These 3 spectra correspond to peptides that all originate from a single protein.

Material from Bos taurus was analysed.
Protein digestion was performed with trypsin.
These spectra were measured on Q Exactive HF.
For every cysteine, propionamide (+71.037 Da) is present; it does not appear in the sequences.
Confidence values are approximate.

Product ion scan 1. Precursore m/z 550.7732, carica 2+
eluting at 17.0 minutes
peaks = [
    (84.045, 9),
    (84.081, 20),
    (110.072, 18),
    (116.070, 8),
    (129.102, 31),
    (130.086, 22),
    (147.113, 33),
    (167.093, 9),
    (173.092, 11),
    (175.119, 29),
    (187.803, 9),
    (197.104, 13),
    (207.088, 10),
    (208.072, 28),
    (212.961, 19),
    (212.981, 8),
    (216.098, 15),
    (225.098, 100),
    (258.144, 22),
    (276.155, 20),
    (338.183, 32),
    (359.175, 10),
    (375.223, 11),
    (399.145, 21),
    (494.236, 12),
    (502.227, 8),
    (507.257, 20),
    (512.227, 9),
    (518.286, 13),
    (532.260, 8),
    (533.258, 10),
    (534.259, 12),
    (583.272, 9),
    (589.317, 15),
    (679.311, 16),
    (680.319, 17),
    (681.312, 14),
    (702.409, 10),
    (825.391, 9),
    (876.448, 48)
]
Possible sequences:
1) SHCIAE(+14.02)VEK | 90%
Fragment ions: 84.045 (imm E-H2O) | 84.081 (imm K-NH3) | 110.072 (imm H) | 129.102 (y1-H2O) | 130.086 (y1-NH3) | 147.113 (y1) | 197.104 (a2) | 207.088 (b2-H2O) | 225.098 (b2) | 258.144 (y2-H2O) | 276.155 (y2) | 359.175 (int. CIA) | 375.223 (y3) | 399.145 (b3) | 507.257 (y8^2) | 512.227 (b4) | 518.286 (y4) | 589.317 (y5) | 702.409 (y6) | 825.391 (b7) | 876.448 (y7)

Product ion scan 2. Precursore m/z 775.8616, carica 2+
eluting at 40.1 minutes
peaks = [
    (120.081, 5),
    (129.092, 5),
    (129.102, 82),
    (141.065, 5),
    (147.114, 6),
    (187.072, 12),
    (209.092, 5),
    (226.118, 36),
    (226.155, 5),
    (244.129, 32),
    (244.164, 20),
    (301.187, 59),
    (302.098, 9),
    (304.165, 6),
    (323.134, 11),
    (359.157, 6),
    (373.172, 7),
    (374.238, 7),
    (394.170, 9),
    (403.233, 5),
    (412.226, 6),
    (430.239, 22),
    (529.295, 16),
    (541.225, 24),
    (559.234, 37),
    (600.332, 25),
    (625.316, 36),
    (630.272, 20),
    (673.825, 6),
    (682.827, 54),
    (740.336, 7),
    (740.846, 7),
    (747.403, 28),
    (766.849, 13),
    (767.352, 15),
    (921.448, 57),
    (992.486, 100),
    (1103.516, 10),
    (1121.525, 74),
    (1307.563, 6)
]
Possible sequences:
1) ADDKEACFAVEGPK | 99%
Fragment ions: 120.081 (imm F) | 129.102 (y1-H2O) | 147.114 (y1) | 187.072 (b2) | 226.155 (y2-H2O) | 244.129 (int. DK) | 244.164 (y2) | 301.187 (y3) | 302.098 (b3) | 359.157 (int. DDK) | 373.172 (int. DKE) | 529.295 (y5) | 541.225 (b5-H2O) | 559.234 (b5) | 600.332 (y6) | 625.316 (y11^2) | 630.272 (b6) | 673.825 (y12-H2O^2) | 682.827 (y12^2) | 740.336 (y13^2) | 747.403 (y7) | 766.849 (parent-H2O^2) | 767.352 (parent-NH3^2) | 921.448 (y8) | 992.486 (y9) | 1103.516 (y10-H2O) | 1121.525 (y10) | 1307.563 (b12)

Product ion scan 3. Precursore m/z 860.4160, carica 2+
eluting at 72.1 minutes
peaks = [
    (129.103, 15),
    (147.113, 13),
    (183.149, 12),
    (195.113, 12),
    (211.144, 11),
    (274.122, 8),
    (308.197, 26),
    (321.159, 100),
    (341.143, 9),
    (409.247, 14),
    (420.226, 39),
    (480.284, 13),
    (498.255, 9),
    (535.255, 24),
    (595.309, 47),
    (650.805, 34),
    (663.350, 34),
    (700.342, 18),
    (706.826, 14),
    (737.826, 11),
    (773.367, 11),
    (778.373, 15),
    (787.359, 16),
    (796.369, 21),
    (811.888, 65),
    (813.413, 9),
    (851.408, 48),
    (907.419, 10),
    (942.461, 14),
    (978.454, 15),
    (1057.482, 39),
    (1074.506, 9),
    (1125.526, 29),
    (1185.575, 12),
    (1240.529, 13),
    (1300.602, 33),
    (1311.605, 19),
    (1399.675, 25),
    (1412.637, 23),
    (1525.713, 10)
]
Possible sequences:
1) PPLTADFAEDKDVCK | 99%
Fragment ions: 129.103 (y1-H2O) | 147.113 (y1) | 183.149 (int. PL-CO) | 195.113 (b2) | 211.144 (int. PL) | 274.122 (int. VC) | 308.197 (b3) | 321.159 (y2) | 409.247 (b4) | 420.226 (y3) | 480.284 (b5) | 498.255 (int. PLTAD) | 535.255 (y4) | 595.309 (b6) | 650.805 (b12^2) | 663.350 (y5) | 700.342 (b13^2) | 706.826 (y12^2) | 778.373 (y6) | 787.359 (b14^2) | 811.888 (y14^2) | 813.413 (b8) | 851.408 (parent-H2O^2) | 907.419 (y7) | 942.461 (b9) | 978.454 (y8) | 1057.482 (b10) | 1125.526 (y9) | 1185.575 (b11) | 1300.602 (b12) | 1311.605 (y11) | 1399.675 (b13) | 1412.637 (y12) | 1525.713 (y13)

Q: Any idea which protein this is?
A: Albumin (ALB, P02769).

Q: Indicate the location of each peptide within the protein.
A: SHCIAEVEK (310-318), PPLTADFAEDKDVCK (326-340), ADDKEACFAVEGPK (584-597).

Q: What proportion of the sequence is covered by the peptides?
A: A total of 38 of 607 residues (6%).